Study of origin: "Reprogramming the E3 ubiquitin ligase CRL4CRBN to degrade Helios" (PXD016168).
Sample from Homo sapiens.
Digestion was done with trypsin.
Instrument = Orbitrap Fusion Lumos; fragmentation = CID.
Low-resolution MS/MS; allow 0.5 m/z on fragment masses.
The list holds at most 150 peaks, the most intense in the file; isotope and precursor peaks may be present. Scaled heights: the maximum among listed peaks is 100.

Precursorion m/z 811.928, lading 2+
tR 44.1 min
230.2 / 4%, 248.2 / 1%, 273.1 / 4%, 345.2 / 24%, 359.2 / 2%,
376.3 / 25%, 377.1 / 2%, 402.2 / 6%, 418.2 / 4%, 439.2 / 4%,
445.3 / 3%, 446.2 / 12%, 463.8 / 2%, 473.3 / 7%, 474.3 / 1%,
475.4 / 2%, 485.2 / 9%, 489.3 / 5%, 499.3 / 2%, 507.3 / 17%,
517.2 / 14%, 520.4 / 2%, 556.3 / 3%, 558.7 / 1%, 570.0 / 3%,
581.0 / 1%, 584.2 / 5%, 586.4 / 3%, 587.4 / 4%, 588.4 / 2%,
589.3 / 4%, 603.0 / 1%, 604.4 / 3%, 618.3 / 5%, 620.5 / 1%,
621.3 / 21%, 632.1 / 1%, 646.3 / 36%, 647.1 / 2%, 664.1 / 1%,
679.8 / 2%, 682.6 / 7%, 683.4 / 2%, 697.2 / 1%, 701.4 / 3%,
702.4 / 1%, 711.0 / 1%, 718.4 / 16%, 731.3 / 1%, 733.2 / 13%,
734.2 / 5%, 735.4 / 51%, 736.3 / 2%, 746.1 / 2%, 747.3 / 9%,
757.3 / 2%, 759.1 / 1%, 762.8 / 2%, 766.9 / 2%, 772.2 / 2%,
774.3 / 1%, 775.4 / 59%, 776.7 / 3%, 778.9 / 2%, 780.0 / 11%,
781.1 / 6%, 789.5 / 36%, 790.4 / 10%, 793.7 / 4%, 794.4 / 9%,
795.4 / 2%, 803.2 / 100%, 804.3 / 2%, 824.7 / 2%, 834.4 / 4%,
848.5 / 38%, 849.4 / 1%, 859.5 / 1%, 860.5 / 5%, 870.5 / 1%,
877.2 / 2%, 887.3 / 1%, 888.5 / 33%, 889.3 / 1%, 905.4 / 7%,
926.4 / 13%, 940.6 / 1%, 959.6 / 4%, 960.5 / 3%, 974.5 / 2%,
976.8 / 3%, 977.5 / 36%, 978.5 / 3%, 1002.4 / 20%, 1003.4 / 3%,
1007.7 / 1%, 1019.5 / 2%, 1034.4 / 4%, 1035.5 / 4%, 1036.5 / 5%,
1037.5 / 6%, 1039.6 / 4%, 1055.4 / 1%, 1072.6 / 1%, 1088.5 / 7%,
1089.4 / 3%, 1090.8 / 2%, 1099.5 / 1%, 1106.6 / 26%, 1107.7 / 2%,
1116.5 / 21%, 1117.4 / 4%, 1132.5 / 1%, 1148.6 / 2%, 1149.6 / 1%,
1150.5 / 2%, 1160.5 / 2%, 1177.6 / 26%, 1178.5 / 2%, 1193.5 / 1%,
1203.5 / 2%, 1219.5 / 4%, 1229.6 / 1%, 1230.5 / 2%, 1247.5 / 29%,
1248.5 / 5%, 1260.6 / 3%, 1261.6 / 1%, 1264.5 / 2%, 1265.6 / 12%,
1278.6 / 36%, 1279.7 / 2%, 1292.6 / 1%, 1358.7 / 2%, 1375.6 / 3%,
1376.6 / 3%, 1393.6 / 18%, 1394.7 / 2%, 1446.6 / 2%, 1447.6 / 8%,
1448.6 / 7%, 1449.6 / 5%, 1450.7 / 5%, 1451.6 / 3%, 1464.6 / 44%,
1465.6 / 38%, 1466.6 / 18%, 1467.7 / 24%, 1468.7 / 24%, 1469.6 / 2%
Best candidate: [TMT6plex]-DTAEEINNMK[TMT6plex] 0.99
Theoretical neutral mass: 1621.8387 Da; Matched intensity: 57%; Protein: BRCA1-associated protein (BRAP, Q7Z569); Location: 433-442; Precursor neutral mass: 1621.841 Da; Residues whose order the peaks leave open: none
Peak assignments:
ion	m/z
precursor-H2O^2	803.2
b5	775.4
y4	735.4
y5	848.5
y6	977.5
b4	646.3
y9	1278.6
b6	888.5
b9	1247.5
y7	1106.6
y8	1177.6
y1	376.3
b1	345.2
y3	621.3
b8	1116.5
b7	1002.4
y2	507.3
y4-NH3	718.4
b3	517.2
b2	446.2
a4	618.3
a6	860.5
b9 isotope	1248.5
y8^2	589.3
b8 isotope	1117.4
a9	1219.5
a2	418.2
y9-H2O	1260.6
b7 isotope	1003.4
y6 isotope	978.5
y3-NH3	604.4
y7 isotope	1107.7
b4 isotope	647.1
y4 isotope	736.3
b3-H2O	499.3
y8 isotope	1178.5
b9-NH3	1230.5
y9 isotope	1279.7
y1 isotope	377.1
b6 isotope	889.3
y5 isotope	849.4